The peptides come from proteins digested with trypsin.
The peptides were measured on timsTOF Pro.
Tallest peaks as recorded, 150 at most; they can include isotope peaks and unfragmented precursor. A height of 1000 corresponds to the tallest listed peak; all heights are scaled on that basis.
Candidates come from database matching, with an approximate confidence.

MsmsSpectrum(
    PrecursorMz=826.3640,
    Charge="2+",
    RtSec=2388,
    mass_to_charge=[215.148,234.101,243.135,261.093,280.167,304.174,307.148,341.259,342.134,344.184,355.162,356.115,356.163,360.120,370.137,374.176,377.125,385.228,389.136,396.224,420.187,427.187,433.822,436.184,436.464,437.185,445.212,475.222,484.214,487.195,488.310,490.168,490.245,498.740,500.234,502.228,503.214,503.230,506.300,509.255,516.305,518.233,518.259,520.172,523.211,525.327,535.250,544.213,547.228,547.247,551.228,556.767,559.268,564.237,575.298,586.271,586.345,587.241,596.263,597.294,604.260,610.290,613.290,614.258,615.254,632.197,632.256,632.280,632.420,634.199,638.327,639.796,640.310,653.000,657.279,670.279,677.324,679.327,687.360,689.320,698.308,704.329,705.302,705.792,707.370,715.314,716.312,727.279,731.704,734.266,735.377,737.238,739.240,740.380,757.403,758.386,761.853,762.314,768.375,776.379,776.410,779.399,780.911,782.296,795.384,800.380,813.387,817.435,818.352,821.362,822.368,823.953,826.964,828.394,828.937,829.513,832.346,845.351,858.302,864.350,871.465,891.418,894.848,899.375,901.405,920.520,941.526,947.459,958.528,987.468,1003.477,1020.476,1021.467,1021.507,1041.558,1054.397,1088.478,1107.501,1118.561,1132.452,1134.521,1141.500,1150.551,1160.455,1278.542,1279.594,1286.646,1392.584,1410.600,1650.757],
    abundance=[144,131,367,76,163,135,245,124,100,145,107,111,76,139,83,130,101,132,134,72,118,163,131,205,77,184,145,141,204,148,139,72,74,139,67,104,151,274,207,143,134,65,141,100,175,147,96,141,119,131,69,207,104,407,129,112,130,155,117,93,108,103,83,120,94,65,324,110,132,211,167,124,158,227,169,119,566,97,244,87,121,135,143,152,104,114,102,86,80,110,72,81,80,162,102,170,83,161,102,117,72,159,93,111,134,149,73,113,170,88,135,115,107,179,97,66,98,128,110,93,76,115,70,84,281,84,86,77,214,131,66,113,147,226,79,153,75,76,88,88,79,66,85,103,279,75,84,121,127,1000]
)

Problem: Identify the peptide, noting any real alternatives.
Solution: ELMEEEDVLQEC(cam)K, very high, 99%

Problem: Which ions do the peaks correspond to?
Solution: 307.15 y2+, 436.18 y3+, 564.24 y4+, 677.32 y5+, 776.38 y6+, 891.42 y7+, 1020.48 y8+, 1278.54 y10+, 705.30 y11++, 761.85 y12++, 243.14 b2+, 374.18 b3+, 503.21 b4+, 632.26 b5+, 1088.48 b9+, 547.23 y4-NH3+, 758.39 y6-H2O+, 502.23 y8-NH3++, 1392.58 y11-NH3+, 614.26 b5-H2O+, 858.30 b7-H2O+, 475.22 a4+, 604.26 a5+

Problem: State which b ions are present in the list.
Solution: b2, b3, b4, b5 and b9.

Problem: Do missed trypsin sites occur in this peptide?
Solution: Zero.

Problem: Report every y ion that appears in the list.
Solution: y2, y3, y4, y5, y6, y7, y8, y10, y11 and y12.